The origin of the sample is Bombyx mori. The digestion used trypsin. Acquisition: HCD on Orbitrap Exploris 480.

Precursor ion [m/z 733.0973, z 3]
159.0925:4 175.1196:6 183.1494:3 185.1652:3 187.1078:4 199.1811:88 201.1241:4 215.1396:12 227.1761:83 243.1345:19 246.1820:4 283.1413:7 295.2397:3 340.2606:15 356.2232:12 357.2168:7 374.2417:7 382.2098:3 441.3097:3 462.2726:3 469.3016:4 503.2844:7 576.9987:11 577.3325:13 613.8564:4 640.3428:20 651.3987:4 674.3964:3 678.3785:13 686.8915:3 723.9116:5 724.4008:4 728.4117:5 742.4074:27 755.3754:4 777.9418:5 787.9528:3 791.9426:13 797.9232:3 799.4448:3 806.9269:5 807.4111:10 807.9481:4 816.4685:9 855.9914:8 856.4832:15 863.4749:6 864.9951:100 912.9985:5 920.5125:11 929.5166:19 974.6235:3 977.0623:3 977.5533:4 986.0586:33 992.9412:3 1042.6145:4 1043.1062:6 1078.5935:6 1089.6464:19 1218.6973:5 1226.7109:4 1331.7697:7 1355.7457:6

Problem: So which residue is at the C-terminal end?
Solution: Lysine, i.e. K.

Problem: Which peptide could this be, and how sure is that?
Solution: LLLEPGQVIRPIIDHEQVK
P(correct): 99%

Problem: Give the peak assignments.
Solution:
246.1820,y2 +VK
374.2417,y3 +Q
503.2844,y4 +E
640.3428,y5 +H
755.3754,y6 +D
1078.5935,y9 +PII
674.3964,y11 2+ +IR
787.9528,y13 2+ +QV
816.4685,y14 2+ +G
864.9951,y15 2+ +P
929.5166,y16 2+ +E
986.0586,y17 2+ +L
227.1761,b2 +LL
340.2606,b3 +L
469.3016,b4 +E
357.2168,y3-NH3
807.9481,y14-NH3 2+
855.9914,y15-H2O 2+
856.4832,y15-NH3 2+
920.5125,y16-H2O 2+
977.0623,y17-H2O 2+
977.5533,y17-NH3 2+
199.1811,a2
441.3097,a4
215.1396,int(LE-CO)
243.1345,int(LE)
283.1413,int(PGQ)
382.2098,int(PGQV)
651.3987,int(PGQVIR)

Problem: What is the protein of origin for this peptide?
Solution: Hydroxylysine kinase (A0A8R2RAY1), residues 6 to 24 (shared; other genes: 1).

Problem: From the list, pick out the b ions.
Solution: b2, b3 and b4.

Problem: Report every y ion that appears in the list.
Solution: y2, y3, y4, y5, y6, y9, y11, y13, y14, y15, y16 and y17.

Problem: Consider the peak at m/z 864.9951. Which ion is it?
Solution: m/z 864.9951 corresponds to y15 2+, i.e. the last 15 residues (PGQVIRPIIDHEQVK), charge 2+.